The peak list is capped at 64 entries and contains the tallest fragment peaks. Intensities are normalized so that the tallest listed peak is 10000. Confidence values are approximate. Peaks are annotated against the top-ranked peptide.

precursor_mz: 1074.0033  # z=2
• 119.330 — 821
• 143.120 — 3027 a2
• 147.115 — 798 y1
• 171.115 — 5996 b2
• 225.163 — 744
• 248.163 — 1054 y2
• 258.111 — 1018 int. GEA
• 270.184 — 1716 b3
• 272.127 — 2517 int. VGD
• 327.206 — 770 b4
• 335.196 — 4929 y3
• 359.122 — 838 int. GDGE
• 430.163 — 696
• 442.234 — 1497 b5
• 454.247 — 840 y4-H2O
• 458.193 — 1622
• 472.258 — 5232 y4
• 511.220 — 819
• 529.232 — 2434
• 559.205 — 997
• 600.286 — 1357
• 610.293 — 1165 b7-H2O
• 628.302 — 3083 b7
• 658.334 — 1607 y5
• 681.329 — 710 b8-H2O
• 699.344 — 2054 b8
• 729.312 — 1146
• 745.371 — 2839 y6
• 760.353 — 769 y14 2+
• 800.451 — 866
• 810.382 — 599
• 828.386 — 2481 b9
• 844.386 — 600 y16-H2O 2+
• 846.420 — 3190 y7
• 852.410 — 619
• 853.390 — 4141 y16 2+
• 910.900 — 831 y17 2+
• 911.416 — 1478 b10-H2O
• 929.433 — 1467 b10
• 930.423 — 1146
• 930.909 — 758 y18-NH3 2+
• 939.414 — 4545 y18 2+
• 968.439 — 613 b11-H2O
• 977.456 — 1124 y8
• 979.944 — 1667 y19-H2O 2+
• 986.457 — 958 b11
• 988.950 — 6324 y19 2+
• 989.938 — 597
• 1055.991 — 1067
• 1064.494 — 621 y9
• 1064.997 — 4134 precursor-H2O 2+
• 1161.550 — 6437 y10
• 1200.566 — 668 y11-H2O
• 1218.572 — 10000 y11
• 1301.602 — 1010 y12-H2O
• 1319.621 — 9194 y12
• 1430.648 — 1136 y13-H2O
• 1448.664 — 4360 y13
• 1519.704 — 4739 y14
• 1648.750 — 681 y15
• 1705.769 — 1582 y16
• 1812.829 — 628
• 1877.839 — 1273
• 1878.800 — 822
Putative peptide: AVVGDGEAETGPSMTSWHSTK
Conf.: confident
Other candidates: none close
Mods: none
Molecular formula: C90H139N25O34S
Theoretical neutral mass: 2145.9637 Da
Precursor error: +13.2 ppm
Neutral mass: 2145.992 Da
Termini: one end was not made by the enzyme
Order not fixed by the main ion series: A1-V2

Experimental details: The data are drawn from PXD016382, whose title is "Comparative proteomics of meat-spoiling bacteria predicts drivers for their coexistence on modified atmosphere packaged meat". Sample conditions: material: bacterial cells; medium: meat simulation medium; time: exponential growth phase. Protease used: trypsin. The measurements used Q Exactive HF-X as the mass spectrometer and HCD for fragmentation.